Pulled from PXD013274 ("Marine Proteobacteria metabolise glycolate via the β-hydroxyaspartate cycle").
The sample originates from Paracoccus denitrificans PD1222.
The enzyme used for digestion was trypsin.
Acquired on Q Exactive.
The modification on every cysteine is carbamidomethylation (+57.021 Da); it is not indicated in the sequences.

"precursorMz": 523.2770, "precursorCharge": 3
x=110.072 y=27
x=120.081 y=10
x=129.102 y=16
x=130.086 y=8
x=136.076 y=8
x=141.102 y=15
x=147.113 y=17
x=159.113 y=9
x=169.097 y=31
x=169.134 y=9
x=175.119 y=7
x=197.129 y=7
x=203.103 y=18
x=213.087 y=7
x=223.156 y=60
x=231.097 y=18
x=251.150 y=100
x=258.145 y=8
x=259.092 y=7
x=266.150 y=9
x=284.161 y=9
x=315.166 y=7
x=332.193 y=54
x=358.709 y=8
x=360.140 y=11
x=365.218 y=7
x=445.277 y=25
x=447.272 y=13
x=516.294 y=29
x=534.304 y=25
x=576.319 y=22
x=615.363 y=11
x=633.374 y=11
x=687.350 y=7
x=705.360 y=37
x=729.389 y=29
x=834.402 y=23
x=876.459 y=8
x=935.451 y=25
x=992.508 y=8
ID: HIPVSVTEEMIGQK (99%)
Mods: none
Chemical formula: C68H114N18O22S
Calculated monoisotopic mass: 1566.8076 Da
Precursor mass error: +1.0 ppm
Share of listed intensity explained: 84%
Bond coverage: 10 of 13
From protein: Small ribosomal subunit protein uS19 (rpsS, A1B031)
Taxon: Paracoccus denitrificans
Measured neutral mass: 1566.809 Da
Residues the ladder does not order: H1-I2, P3-V4, G12-Q13
Fragment matches:
110.072: imm. H
129.102: y1-H2O+
130.086: y1-NH3+
147.113: y1+
169.134: internal PV-CO
197.129: internal PV
203.103: internal TE-CO
213.087: internal TE-H2O
223.156: a2+
231.097: internal TE
251.150: b2+
258.145: y2-NH3+
259.092: internal EE
266.150: internal PVS-H2O
284.161: internal PVS
315.166: y3-NH3+
332.193: y3+
358.709: b7-H2O++
360.140: internal TEE
445.277: y4+
447.272: b4+
516.294: b5-H2O+
534.304: b5+
576.319: y5+
615.363: b6-H2O+
633.374: b6+
687.350: y6-H2O+
705.360: y6+
834.402: y7+
935.451: y8+
992.508: b9+